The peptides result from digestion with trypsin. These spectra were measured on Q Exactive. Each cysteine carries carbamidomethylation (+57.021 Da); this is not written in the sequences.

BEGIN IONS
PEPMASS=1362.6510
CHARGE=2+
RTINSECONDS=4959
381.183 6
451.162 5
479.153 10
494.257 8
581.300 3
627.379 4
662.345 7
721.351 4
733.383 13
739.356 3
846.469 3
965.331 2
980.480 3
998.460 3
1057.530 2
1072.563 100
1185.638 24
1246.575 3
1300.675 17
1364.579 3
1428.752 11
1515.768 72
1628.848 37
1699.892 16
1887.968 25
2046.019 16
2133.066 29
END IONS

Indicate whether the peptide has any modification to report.
Yes. What should be reported: phosphorylation on S1.

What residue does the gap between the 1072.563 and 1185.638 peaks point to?
The spacing comes out at 113.075. That corresponds to leucine or isoleucine (L/I), residue mass 113.084.

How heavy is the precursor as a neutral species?
Using (m/z − 1.00728) × 2, the mass is 2723.287 Da.

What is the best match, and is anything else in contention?
S[+79.9663]PDVISSASTALSQDIPEIASEALSR, 0.99

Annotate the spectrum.
y10 (1072.56); y14 (1515.77); y15 (1628.85); y21 (2133.07); y18 (1887.97); y11 (1185.64); y12 (1300.68); y20 (2046.02); y16 (1699.89); y7 (733.38); b4 (479.15); b5-H3PO4 (494.26); y6 (662.35); b8-H3PO4 (739.36); y8 (846.47)

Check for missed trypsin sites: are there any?
None were missed.

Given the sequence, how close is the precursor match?
The mass error is -1.0 ppm, as the calculated m/z is 1362.6524.